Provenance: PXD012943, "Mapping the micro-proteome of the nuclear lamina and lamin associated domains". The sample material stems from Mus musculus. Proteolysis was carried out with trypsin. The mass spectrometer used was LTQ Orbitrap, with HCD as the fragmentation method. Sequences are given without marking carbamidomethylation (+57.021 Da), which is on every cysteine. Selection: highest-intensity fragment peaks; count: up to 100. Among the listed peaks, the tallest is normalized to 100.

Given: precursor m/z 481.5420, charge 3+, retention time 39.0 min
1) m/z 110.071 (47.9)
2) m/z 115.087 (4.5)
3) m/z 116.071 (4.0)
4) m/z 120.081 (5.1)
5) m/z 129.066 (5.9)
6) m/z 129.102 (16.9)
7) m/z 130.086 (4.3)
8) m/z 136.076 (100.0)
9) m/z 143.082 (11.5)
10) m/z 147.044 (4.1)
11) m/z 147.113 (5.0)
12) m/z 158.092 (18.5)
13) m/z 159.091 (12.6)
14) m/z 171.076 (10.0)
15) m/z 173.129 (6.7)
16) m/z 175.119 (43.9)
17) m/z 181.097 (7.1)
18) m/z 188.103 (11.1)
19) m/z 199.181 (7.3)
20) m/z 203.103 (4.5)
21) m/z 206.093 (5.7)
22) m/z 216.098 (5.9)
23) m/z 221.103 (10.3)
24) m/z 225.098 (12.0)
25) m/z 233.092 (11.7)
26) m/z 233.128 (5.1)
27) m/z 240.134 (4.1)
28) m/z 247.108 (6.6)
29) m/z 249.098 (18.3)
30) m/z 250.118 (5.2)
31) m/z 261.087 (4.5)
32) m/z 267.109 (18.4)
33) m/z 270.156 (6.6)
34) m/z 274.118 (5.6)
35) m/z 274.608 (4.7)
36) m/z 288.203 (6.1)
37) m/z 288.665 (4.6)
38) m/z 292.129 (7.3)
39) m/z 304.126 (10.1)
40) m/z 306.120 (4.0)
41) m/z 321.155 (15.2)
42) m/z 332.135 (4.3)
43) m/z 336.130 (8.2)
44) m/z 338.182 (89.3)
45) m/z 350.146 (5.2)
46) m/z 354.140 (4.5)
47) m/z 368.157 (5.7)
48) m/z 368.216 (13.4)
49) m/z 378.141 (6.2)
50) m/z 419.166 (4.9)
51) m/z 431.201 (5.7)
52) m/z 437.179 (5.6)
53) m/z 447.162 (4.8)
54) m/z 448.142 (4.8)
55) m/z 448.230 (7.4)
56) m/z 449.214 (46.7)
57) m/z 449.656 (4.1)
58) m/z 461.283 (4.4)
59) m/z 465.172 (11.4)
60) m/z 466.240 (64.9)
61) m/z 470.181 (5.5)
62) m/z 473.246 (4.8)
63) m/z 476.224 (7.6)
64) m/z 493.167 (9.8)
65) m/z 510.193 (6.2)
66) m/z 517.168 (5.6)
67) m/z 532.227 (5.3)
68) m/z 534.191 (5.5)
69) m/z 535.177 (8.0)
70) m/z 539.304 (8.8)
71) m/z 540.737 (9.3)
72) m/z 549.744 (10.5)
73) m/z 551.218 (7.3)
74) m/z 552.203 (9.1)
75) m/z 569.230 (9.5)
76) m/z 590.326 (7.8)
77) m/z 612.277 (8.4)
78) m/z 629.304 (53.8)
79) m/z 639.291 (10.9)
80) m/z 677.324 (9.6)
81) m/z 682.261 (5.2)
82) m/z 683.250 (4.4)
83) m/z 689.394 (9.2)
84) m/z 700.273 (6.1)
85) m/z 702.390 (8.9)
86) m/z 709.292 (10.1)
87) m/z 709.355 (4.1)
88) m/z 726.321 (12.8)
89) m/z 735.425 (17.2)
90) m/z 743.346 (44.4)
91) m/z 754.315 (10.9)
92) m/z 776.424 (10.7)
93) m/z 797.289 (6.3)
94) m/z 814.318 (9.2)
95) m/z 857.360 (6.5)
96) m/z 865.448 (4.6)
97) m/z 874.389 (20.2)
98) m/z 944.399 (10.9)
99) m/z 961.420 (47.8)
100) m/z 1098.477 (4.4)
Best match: NTEHSMNYQYR [almost certain]
Molecular formula: C60H87N19O21S; Error: -0.2 ppm; Matched intensity: 67%; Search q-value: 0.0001; From protein: Interleukin enhancer-binding factor 3 (Ilf3, Q9Z1X4); Position in protein: 888-898; Observed mass: 1441.604 Da; Order not fixed by the main ion series: N1-T2
Identified fragments: 110.071 [H immonium] | 136.076 [Y immonium] | 158.092 [y1-NH3] | 175.119 [y1] | 188.103 [a2] | 216.098 [b2] | 225.098 [internal HS] | 233.092 [b4-NH3(2+)] | 249.098 [internal EH-H2O] | 267.109 [internal EH] | 292.129 [internal YQ] | 321.155 [y2-NH3] | 336.130 [internal EHS-H2O] | 338.182 [y2] | 350.146 [internal TEH-H2O] | 354.140 [internal EHS] | 368.157 [internal TEH] | 448.230 [y3-H2O] | 449.214 [y3-NH3] | 465.172 [b4-NH3] | 466.240 [y3] | 470.181 [internal HSMN] | 540.737 [y8-H2O(2+)] | 549.744 [y8(2+)] | 551.218 [b5-H2O] | 552.203 [b5-NH3] | 569.230 [b5] | 612.277 [y4-NH3] | 629.304 [y4] | 682.261 [b6-H2O] | 683.250 [b6-NH3] | 700.273 [b6] | 726.321 [y5-NH3] | 743.346 [y5] | 797.289 [b7-NH3] | 814.318 [b7] | 857.360 [y6-NH3] | 874.389 [y6] | 944.399 [y7-NH3] | 961.420 [y7] | 1098.477 [y8]